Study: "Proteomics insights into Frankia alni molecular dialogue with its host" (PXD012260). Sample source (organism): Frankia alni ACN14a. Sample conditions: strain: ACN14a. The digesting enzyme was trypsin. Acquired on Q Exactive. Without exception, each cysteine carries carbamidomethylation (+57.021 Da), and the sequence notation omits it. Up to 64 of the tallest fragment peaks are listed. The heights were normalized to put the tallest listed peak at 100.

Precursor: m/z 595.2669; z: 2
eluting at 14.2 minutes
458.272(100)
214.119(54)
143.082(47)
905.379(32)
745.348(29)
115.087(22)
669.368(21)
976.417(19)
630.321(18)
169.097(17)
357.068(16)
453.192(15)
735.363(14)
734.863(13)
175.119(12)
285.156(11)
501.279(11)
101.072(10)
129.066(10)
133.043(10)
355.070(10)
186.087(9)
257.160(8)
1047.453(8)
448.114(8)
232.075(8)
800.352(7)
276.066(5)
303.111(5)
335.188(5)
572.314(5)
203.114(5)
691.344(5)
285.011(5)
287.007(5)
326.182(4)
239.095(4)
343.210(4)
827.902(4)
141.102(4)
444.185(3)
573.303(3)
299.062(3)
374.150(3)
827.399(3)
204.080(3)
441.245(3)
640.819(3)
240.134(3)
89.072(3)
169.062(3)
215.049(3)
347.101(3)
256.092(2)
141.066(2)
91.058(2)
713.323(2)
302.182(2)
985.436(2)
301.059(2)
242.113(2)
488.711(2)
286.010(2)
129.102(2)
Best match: AAAACDGDPSVR [very high, 99%]
PTMs: only the fixed ones; Matched intensity: 66%; Cleavages seen: 8 of 11; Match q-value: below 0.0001; Order taken from the database: P9-V11
Fragment assignments: {"a_2": 115.087, "imm. C(cam)": 133.043, "b_2": 143.082, "y_1": 175.119, "AC-CO internal": 204.080, "b_3": 214.119, "AC internal": 232.075, "y_2-NH3": 257.160, "CD internal": 276.066, "b_4": 285.156, "AAC internal": 303.111, "y_3-H2O": 343.210, "ACD internal": 347.101, "AAAC internal": 374.150, "y_4-NH3": 441.245, "y_8-H2O++": 444.185, "CDGD internal": 448.114, "y_8++": 453.192, "y_4": 458.272, "y_9++": 488.711, "y_5": 573.303, "y_6": 630.321, "y_7": 745.348, "y_8": 905.379, "y_9": 976.417, "y_10": 1047.453}